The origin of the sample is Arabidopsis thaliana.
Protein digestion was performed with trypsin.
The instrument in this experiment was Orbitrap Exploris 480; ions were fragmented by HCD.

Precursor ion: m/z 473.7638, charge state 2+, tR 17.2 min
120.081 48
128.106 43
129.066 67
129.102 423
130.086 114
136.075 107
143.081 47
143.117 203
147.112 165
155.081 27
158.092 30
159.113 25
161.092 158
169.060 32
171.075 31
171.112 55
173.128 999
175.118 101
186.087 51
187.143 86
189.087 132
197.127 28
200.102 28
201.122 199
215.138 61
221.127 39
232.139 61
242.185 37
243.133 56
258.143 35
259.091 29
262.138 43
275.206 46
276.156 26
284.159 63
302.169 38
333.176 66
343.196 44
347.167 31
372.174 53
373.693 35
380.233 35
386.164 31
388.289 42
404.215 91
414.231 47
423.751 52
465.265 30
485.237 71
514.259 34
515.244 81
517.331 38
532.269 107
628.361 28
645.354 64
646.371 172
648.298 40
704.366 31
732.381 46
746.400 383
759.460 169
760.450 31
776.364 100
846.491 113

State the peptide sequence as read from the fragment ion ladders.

For precursor m/z 473.7638 and charge 2+: neutral mass 945.513 Da.

y series from the C-terminal end, starting value H2O + H+ (19.018):
y1 147.112: +128.094 = K
y2 262.138: +115.026 = D
y3 333.176: +71.038 = A
y4 404.215: +71.039 = A
y5 532.269: +128.054 = Q
y6 645.354: +113.085 = L/I
y7 746.400: +101.046 = T
Beyond the last y ion, up to the whole peptide (MH+): 200.12 = tentatively L/I + S, or T + V, order unknown

b-ion ladder, read starting at the N-terminus, from a single proton (1.007):
b2 201.122: +200.115 = tentatively L/I + S, or T + V, order unknown
b3 302.169: +101.047 = T

The steps fix [200.115]TLQAADK, where a mass stands for residues that they leave open. Mass does not tell L from I, so L stands for either.

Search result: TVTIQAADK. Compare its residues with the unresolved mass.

TV accounts for the 200.115 gap (calc. 200.116).
Calculated mass 945.513 Da; observed 945.513 Da.

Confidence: firm, 99%
Peaks accounted for: [(129.102, "y1-H2O"), (130.086, "y1-NH3"), (143.081, "int(AA)"), (147.112, "y1"), (173.128, "a2"), (187.143, "int(TI-CO)"), (197.127, "int(TI-H2O)"), (200.102, "int(QA)"), (201.122, "b2"), (215.138, "int(TI)"), (262.138, "y2"), (284.159, "b3-H2O"), (302.169, "b3"), (333.176, "y3"), (343.196, "int(TIQ)"), (386.164, "int(QAAD)"), (404.215, "y4"), (414.231, "y8-H2O^2+"), (514.259, "y5-H2O"), (515.244, "y5-NH3"), (532.269, "y5"), (645.354, "y6"), (746.400, "y7")]